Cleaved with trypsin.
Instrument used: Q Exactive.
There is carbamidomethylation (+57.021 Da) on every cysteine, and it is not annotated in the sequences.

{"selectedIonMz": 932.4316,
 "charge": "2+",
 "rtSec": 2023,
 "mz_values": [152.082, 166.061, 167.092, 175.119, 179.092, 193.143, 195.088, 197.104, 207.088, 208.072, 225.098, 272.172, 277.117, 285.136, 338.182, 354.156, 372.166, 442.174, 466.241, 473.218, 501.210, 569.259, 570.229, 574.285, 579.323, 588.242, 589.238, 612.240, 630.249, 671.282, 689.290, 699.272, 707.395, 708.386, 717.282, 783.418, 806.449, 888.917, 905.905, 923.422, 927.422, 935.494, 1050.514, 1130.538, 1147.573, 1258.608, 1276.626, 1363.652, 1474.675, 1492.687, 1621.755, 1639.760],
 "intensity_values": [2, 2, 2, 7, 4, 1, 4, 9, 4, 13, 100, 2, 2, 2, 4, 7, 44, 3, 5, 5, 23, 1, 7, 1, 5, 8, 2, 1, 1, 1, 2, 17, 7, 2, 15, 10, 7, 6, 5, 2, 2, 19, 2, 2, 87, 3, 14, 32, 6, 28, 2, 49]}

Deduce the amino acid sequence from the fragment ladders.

The precursor m/z of 932.4316 at charge 2+ translates to a neutral mass of 1862.849 Da.

In the y series, reading runs from the C-terminus and begins at water plus a proton (19.018):
y1 175.119: +156.101 = R
y2 338.182: +163.063 = Y
y3 466.241: +128.059 = Q
y4 579.323: +113.082 = L/I
y5 707.395: +128.072 = Q
y6 806.449: +99.054 = V
y7 935.494: +129.045 = E
y8 1050.514: +115.020 = D
y9 1147.573: +97.059 = P
y10 1276.626: +129.053 = E
y11 1363.652: +87.026 = S
y12 1492.687: +129.035 = E
y13 1639.760: +147.073 = F
What remains between the final y ion and the whole peptide (MH+)? 224.10 = possibly H + S (order not shown)

Here is the b series, read from the N-terminus and starting from a proton (1.007):
b2 225.098: +224.091 = possibly H + S (order not shown)
b3 372.166: +147.068 = F
b4 501.210: +129.044 = E
b5 588.242: +87.032 = S
b6 717.282: +129.040 = E

Putting the steps together: <224.091>FESEPDEVQLQYR. This is not a full sequence. L is written for L/I.

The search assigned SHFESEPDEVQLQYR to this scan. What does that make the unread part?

Gap 224.091 -> SH (224.091)
The whole peptide comes to 1862.844 Da, against 1862.849 measured.

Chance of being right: 0.99
Fragment ions: 175.12 y1, 338.18 y2, 466.24 y3, 579.32 y4, 707.40 y5, 806.45 y6, 935.49 y7, 1050.51 y8, 1147.57 y9, 574.29 y9²⁺, 1276.63 y10, 1363.65 y11, 1492.69 y12, 1639.76 y13, 888.92 y14²⁺, 225.10 b2, 372.17 b3, 501.21 b4, 588.24 b5, 717.28 b6, 1130.54 y9-NH3, 1258.61 y10-H2O, 1474.68 y12-H2O, 1621.76 y13-H2O, 207.09 b2-H2O, 354.16 b3-H2O, 570.23 b5-H2O, 699.27 b6-H2O, 197.10 a2, 689.29 a6, 923.42 parent-H2O²⁺, 277.12 FE internal, 285.14 HF internal, 569.26 PDEVQ internal